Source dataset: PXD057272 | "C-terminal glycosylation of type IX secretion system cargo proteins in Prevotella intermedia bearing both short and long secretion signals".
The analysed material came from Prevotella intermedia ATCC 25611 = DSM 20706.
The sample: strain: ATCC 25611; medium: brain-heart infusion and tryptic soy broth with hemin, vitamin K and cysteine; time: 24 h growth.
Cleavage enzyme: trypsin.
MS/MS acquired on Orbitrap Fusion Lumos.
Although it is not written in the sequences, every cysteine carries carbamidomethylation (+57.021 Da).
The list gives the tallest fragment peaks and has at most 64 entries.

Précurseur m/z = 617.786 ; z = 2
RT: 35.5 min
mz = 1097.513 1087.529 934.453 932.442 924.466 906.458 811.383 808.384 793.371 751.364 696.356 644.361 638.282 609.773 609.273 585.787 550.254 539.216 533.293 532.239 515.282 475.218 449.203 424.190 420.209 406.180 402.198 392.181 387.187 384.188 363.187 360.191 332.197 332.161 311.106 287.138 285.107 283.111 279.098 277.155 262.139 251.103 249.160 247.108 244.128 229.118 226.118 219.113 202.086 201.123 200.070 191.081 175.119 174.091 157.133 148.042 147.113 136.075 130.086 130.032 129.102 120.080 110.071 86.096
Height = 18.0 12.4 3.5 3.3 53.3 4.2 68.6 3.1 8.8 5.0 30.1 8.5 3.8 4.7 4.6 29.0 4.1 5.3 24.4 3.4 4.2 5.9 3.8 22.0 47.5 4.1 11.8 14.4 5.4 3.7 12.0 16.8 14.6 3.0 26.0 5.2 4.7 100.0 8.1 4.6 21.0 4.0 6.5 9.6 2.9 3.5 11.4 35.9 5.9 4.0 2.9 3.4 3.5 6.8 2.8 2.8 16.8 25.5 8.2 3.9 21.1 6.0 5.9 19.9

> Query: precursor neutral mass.
1233.557 Da, where the mass equals 2 times (m/z − 1.00728).

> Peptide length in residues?
Its length is 10 residues.

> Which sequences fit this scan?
{"M(ox)YIDYLGTDK": "very high, 99%"}

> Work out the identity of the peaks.
y1 at 147.113, y2 at 262.139, y3 at 363.187, y4 at 420.209, y5 at 533.293, y6 at 696.356, y7 at 811.383, y8 at 924.466, y9 at 1087.529, b2 at 311.106, b3 at 424.190, b4 at 539.216, y1-H2O at 129.102, y1-NH3 at 130.086, y2-H2O at 244.128, y4-H2O at 402.198, y5-H2O at 515.282, y7-H2O at 793.371, y8-H2O at 906.458, b2-CH4SO at 247.108, b3-CH4SO at 360.191, b3-H2O at 406.180, b4-CH4SO at 475.218, b5-CH4SO at 638.282, b6-CH4SO at 751.364, b7-CH4SO at 808.384, a2 at 283.111, precursor-CH4SO(2+) at 585.787, precursor-NH3(2+) at 609.273, int(ID-CO) at 201.123, int(ID) at 229.118, int(YI-CO) at 249.160, int(DY-CO) at 251.103, int(YI) at 277.155, int(DY) at 279.098, int(LGTD) at 387.187, int(YID) at 392.181, int(DYLG) at 449.203, immonium L/I at 86.096, immonium Y at 136.075, precursor-NH3(2+) 13C at 609.773

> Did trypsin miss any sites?
It has none.

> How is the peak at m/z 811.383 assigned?
Identity of m/z 811.383: y7 - the last 7 residues (DYLGTDK), charge 1+.

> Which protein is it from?
Peptidase M16 (CTM58_01135, A0A2M8TSA9), residues 587 to 596 (other genes whose proteins hold it: 13).

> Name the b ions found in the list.
b2, b3 and b4.